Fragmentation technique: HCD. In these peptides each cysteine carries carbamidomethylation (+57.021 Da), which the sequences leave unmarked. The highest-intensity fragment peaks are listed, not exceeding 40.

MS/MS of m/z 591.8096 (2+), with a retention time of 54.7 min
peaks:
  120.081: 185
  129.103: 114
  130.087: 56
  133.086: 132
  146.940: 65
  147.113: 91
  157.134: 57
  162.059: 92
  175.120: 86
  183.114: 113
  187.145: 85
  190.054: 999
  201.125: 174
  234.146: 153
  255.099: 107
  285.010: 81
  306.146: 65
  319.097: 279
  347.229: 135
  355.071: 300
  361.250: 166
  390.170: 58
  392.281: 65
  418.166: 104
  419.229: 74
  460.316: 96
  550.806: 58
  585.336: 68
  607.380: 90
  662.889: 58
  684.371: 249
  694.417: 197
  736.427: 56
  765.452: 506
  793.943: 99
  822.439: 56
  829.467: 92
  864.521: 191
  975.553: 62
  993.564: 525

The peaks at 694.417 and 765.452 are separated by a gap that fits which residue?
A difference of 71.035 is observed; it matches alanine (A), residue mass 71.037.

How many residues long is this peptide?
Residues: 10.

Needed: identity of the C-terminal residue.
K, lysine.

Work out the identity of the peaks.
y1 +K 147.113, y2 +S 234.146, y3 +L 347.229, y4 +L 460.316, y5 +F 607.380, y6 +S 694.417, y7 +A 765.452, y8 +V 864.521, y9 +E 993.564, b1 +(+42.01)-M(+15.99) 190.054, b2 +E 319.097, b3 +V 418.166, y1-H2O 129.103, y1-NH3 130.087, y9-H2O 975.553, b2-CH4SO 255.099, a1 162.059, a3 390.170, internal LS-H2O 183.114, internal LS 201.125, internal ASF 306.146, internal ASFL 419.229, imm F 120.081

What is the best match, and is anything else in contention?
#1 (+42.01)-M(+15.99)EVASFLLSK, 0.99

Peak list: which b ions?
b1, b2 and b3.

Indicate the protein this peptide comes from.
Cell division cycle protein 20 homolog (CDC20, Q12834), residues 88 to 97.

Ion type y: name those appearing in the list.
y1, y2, y3, y4, y5, y6, y7, y8 and y9.

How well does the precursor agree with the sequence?
From the calculated m/z, 591.8074, an error of +3.7 ppm follows.